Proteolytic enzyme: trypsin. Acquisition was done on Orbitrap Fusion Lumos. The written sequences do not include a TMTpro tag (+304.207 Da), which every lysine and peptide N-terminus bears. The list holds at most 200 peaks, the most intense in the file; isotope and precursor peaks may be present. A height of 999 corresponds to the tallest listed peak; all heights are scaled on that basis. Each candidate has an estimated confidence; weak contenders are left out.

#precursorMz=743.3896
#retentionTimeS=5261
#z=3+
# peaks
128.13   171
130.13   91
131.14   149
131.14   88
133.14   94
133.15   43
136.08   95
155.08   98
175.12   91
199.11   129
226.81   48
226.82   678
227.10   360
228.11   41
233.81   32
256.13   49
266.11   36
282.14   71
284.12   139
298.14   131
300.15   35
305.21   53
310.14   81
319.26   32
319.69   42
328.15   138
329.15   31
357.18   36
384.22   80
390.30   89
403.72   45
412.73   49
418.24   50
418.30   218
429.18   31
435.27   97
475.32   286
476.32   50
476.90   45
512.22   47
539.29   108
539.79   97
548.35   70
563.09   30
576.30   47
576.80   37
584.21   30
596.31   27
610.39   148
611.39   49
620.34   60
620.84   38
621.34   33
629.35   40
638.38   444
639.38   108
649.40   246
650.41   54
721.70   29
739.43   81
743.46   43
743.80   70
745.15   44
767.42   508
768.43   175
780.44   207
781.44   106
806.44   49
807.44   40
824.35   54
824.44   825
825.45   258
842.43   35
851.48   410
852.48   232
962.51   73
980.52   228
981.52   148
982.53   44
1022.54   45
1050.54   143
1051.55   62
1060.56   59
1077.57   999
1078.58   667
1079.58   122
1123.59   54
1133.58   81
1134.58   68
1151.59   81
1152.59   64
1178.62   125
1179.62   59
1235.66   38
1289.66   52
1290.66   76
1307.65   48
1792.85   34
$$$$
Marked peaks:
| m/z | ion |
|---|---|
| 128.13 | reporter ion |
| 130.13 | reporter ion |
| 131.14 | reporter ion |
| 131.14 | reporter ion |
| 133.14 | reporter ion |
| 133.15 | reporter ion |
| 136.08 | Imm-Y |
| 155.08 | GP internal |
| 175.12 | y1 |
| 199.11 | TP internal |
| 227.10 | PE internal |
| 228.11 | PE internal isotope |
| 266.11 | EGP-H2O internal |
| 284.12 | EGP internal |
| 298.14 | PEA internal |
| 305.21 | cleaved tag |
| 310.14 | PET-H2O internal |
| 328.15 | PET internal |
| 329.15 | PET internal isotope |
| 390.30 | a1 |
| 418.24 | y3-NH3 |
| 418.30 | b1 |
| 429.18 | PEAM internal |
| 435.27 | y3 |
| 475.32 | b2 |
| 476.32 | b2 isotope |
| 539.29 | y9++ |
| 539.79 | y9++ isotope |
| 548.35 | y4 |
| 610.39 | a3 |
| 611.39 | a3 isotope |
| 638.38 | b3 |
| 639.38 | b3 isotope |
| 649.40 | y5 |
| 650.41 | y5 isotope |
| 739.43 | a4 |
| 767.42 | b4 |
| 768.43 | b4 isotope |
| 780.44 | y6 |
| 781.44 | y6 isotope |
| 806.44 | b5-H2O |
| 807.44 | b5-H2O isotope |
| 824.44 | b5 |
| 825.45 | b5 isotope |
| 851.48 | y7 |
| 852.48 | y7 isotope |
| 962.51 | y8-H2O |
| 980.52 | y8 |
| 981.52 | y8 isotope |
| 982.53 | y8 2nd isotope |
| 1022.54 | a7 |
| 1050.54 | b7 |
| 1051.55 | b7 isotope |
| 1060.56 | y9-NH3 |
| 1077.57 | y9 |
| 1078.58 | y9 isotope |
| 1079.58 | y9 2nd isotope |
| 1123.59 | a8 |
| 1133.58 | b8-H2O |
| 1134.58 | b8-H2O isotope |
| 1151.59 | b8 |
| 1152.59 | b8 isotope |
| 1178.62 | y10 |
| 1179.62 | y10 isotope |
| 1289.66 | y11-H2O |
| 1290.66 | y11-H2O isotope |
| 1307.65 | y11 |
| 1792.85 | y16-H2O |
Peptide: LGYEGPETPEAMTLFIR
Assignment confidence: 99%
Elemental formula: C95[13C]7H159N21[15N]2O30S | Share of listed intensity explained: 84% | Backbone bonds with an ion: 15 of 16 | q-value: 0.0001 | Neutral mass: 2227.147 Da | Order taken from the database: F15-I16